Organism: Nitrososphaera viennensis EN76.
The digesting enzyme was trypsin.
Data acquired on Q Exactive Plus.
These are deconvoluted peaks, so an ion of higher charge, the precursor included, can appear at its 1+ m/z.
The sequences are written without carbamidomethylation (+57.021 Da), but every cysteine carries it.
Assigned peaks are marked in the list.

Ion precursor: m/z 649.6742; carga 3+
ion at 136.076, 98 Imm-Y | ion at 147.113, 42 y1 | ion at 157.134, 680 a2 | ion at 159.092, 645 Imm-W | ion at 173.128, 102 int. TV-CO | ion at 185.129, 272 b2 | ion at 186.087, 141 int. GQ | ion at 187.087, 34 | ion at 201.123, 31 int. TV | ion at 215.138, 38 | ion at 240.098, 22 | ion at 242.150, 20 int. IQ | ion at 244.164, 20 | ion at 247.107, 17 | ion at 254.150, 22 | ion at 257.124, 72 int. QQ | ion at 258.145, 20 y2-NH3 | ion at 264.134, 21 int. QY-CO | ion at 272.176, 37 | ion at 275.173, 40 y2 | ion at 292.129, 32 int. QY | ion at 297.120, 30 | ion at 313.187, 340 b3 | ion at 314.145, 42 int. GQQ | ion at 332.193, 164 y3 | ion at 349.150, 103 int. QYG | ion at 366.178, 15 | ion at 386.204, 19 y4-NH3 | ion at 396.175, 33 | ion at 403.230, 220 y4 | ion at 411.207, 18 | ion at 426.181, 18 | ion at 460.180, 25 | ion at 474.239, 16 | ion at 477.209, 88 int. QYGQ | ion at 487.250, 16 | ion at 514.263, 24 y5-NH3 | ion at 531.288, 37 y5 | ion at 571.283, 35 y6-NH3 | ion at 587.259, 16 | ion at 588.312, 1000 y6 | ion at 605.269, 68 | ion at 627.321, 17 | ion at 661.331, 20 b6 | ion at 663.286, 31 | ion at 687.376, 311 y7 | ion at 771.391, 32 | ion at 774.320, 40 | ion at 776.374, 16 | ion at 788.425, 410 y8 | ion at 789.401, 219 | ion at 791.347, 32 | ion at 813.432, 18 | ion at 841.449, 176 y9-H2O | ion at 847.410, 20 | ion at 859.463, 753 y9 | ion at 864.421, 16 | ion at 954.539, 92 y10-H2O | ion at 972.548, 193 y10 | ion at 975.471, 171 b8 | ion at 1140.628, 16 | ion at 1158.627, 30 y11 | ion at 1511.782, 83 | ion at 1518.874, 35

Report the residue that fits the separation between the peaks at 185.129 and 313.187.
The gap comes to 128.058. The residue that fits is glutamine (Q), residue mass 128.059.

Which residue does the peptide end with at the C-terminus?
Lysine [K].

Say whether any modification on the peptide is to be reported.
No reportable modification.

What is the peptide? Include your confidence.
AIQYGQQWLATVGQAGQK, 99%

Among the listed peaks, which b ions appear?
b2, b3, b6 and b8.

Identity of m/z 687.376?
m/z 687.376 is assigned as y7, that is, the last 7 residues (VGQAGQK), charge 1+.

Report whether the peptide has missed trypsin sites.
None.

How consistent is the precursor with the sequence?
Calculated m/z: 649.6743; error: -0.1 ppm.